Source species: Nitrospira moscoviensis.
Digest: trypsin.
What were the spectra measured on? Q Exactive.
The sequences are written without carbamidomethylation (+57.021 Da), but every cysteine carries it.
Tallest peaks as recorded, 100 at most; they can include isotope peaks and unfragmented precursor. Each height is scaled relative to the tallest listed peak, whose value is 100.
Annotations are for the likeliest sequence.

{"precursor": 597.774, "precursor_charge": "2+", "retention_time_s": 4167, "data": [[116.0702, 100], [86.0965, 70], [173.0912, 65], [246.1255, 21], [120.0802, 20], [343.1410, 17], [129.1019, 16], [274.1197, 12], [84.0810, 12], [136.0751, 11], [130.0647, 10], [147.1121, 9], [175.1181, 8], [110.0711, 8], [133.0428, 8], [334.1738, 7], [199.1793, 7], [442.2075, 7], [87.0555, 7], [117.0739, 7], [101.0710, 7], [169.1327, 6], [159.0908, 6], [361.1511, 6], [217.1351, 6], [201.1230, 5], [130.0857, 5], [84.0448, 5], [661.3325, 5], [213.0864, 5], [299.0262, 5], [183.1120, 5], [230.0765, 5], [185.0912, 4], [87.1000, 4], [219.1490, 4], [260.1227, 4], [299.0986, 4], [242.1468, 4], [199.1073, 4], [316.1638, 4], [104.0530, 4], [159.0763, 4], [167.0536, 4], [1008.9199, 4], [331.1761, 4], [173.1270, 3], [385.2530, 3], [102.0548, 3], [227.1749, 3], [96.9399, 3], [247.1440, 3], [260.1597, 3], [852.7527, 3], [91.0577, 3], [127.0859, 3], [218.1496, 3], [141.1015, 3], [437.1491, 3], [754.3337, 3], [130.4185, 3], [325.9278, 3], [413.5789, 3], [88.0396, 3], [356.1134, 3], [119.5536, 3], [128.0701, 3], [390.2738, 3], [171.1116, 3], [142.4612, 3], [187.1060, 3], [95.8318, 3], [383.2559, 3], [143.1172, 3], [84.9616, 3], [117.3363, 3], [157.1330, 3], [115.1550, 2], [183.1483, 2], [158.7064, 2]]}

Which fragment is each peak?
* 116.07 = y1
* 86.10 = Imm-L/I
* 173.09 = y2
* 246.13 = a2
* 120.08 = Imm-F
* 343.14 = b3-H2O
* 274.12 = b2
* 133.04 = a1
* 334.17 = internal SVF
* 442.21 = b4-H2O
* 87.06 = Imm-N
* 117.07 = y1 isotope
* 361.15 = b3
* 201.12 = internal LS
* 183.11 = internal LS-H2O
* 230.08 = internal ND
* 87.10 = Imm-L/I isotope
* 219.15 = internal VF-CO
* 260.12 = y3
* 316.16 = internal SVF-H2O
* 173.13 = internal LS-CO
* 247.14 = internal VF
* 88.04 = Imm-D
* 187.11 = internal SV

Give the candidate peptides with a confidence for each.
CLSVFVNDSGP, 98%

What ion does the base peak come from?
The ion y1 gives the peak at m/z 116.0702; it corresponds to the last residue (P), charge 1+.

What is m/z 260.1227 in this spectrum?
mz=260.1227; ion=y3; description=the last 3 residues (SGP), charge 1+